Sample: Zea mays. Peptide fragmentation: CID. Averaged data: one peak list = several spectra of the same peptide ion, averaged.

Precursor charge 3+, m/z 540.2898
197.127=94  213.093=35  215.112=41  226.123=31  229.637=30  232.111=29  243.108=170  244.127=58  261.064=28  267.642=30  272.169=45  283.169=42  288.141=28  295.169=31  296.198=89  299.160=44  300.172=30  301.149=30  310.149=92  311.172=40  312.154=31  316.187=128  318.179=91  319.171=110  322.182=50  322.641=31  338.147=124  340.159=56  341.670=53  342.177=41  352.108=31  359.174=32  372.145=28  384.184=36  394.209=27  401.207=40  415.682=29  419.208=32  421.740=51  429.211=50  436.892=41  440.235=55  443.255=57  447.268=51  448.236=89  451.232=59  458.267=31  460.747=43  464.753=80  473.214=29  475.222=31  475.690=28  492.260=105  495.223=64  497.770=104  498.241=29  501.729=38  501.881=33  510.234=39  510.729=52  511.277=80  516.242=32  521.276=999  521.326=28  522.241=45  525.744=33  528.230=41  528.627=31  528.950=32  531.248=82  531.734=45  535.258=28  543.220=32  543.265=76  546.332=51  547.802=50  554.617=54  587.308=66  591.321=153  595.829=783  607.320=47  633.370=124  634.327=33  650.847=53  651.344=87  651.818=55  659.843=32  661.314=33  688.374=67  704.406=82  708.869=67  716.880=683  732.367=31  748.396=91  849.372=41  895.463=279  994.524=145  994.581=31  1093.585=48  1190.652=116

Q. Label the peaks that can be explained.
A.
* 319.171 = y3 +GSR
* 447.268 = y4 +K
* 546.332 = y5 +V
* 633.370 = y6 +S
* 748.396 = y7 +D
* 895.463 = y8 +F
* 448.236 = y8^2+
* 994.524 = y9 +V
* 497.770 = y9^2+
* 1093.585 = y10 +V
* 1190.652 = y11 +P
* 595.829 = y11^2+
* 688.374 = y13^2+ +GQ
* 716.880 = y14^2+ +G
* 511.277 = y15^3+ +V
* 244.127 = b3 +SVG
* 301.149 = b4 +G
* 429.211 = b5 +Q
* 650.847 = b13^2+
* 587.308 = y11-17^2+
* 651.344 = y12-17^2+
* 226.123 = b3-18
* 607.320 = b7-18
* 243.108 = GGQ internal
* 296.198 = PVV internal
* 340.159 = GGQP internal
* 342.177 = VGGQ internal

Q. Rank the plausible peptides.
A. SVGGQPVVFDSVKGSR (99%)